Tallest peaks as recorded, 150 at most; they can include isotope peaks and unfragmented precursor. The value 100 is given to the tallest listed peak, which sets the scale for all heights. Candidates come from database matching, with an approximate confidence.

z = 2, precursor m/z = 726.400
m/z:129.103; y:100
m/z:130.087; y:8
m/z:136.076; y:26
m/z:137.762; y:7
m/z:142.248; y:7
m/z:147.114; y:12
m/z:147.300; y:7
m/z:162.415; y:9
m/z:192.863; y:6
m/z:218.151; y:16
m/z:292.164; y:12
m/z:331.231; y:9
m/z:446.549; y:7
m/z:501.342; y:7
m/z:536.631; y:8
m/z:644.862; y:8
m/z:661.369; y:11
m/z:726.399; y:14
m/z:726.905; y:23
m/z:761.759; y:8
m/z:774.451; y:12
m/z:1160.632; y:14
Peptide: YKEEKLC(+57.02)GLLAK
Estimated confidence: 0.99
Mods: carbamidomethylation on C7
Calculated monoisotopic mass: 1450.7854 Da
Intensity explained: 82%
Cleavages seen: 8 of 11
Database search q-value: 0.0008
Neutral mass: 1450.785 Da
Stretches of unproven order: E3-K5, G8-L9
Annotated peaks: 129.103 = y1-H2O; 130.087 = y1-NH3; 136.076 = Y immonium; 147.114 = y1; 218.151 = y2; 292.164 = b2; 331.231 = y3; 501.342 = y5; 644.862 = y11²⁺; 661.369 = y6; 726.399 = parent²⁺; 726.905 = parent²⁺ isotope; 774.451 = y7; 1160.632 = y10

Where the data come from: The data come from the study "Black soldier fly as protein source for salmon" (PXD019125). Organism of origin: Salmo salar. The sample: material: skin mucus; time: 7 weeks of feeding. The proteins were cleaved with trypsin. Precursors were fragmented using HCD; instrument: Q Exactive.